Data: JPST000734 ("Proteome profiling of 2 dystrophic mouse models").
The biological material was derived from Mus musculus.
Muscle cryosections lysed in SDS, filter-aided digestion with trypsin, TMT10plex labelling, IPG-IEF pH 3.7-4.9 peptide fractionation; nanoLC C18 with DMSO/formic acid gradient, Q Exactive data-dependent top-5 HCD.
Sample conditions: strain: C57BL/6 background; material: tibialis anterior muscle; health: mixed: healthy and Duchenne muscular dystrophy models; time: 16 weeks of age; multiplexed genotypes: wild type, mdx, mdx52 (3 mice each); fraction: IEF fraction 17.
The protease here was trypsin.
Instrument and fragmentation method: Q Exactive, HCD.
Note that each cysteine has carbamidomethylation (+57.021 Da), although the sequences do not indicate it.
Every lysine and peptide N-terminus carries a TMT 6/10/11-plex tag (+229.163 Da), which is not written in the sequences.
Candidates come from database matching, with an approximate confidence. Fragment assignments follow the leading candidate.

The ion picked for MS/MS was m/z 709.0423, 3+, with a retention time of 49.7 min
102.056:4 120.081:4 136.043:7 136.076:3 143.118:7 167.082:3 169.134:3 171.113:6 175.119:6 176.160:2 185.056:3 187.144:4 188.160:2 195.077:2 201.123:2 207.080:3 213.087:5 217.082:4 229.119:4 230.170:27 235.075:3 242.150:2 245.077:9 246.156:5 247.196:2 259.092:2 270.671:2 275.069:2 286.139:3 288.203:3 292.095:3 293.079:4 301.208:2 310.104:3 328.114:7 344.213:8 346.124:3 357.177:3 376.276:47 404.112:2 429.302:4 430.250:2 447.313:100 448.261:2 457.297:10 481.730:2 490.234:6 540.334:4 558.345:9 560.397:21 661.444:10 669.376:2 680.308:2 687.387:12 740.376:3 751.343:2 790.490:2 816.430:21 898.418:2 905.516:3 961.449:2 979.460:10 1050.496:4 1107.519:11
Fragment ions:
y2 447.313
y1 376.276
cleaved tag 230.170
y3 560.397
b5 816.430
b4 687.387
b8 1107.519
b6 979.460
b2 457.297
y4 661.444
internal-DE 245.077
b3 558.345
b1 344.213
internal-GL-CO 143.118
internal-DET-H2O 328.114
internal-GL 171.113
a2 429.302
b7 1050.496
b3-H2O 540.334
internal-DE-CO 217.082
E immonium 102.056
internal-EM(+31.99) 293.079
internal-LD 229.119
y6 905.516
internal-AGLD 357.177
internal-M(+31.99)A 235.075
internal-GLD 286.139
internal-DET 346.124
internal-M(+31.99)AG 292.095
internal-M(+31.99)A-CO 207.080
y5 790.490
internal-EM(+31.99)-H2O 275.069
internal-AGL 242.150
internal-EE 259.092
b6-H2O 961.449
b4-H2O 669.376
internal-LD-CO 201.123
Shortlist:
1) NLTEEM(+31.99)AGLDETIAK 90%
Modifications: dioxidation on M6
Error: +1.2 ppm
Explained intensity: 82%
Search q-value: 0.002